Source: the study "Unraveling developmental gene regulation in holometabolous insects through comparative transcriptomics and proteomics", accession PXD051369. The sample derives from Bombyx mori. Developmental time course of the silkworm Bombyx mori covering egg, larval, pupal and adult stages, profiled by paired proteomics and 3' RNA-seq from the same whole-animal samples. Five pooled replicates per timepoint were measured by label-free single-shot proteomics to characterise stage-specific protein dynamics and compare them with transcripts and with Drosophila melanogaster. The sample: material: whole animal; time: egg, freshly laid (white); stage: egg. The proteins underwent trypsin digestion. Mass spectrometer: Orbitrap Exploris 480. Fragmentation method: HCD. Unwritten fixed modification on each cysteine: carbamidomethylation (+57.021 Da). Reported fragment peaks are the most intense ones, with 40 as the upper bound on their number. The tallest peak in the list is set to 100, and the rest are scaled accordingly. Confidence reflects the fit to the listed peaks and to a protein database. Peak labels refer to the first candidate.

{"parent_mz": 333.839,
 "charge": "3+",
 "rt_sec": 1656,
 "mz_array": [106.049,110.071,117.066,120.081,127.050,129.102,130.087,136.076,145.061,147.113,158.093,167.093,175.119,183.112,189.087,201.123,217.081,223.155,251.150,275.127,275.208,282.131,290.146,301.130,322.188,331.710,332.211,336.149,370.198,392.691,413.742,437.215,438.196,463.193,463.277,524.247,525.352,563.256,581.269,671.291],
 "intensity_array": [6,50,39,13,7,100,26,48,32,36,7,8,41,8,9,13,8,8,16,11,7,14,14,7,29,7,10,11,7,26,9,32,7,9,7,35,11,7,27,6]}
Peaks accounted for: 175.119: y1 +R; 322.188: y2 +F; 437.215: y3 +D; 671.291: y5 +D(-h2o)H; 336.149: y5 2+; 392.691: y6 2+ +L; 158.093: y1-NH3; 463.193: int. LD(-h2o)HD; 110.071: Imm-H; 120.081: Imm-F
Likeliest peptide: SKLD(-h2o)HDFR (high)
PTMs: dehydration on D4 | Theoretical neutral mass: 998.4934 Da | Bonds covered: 5 of 7 | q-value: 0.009 | Order taken from the database: S1-K2, D4-H5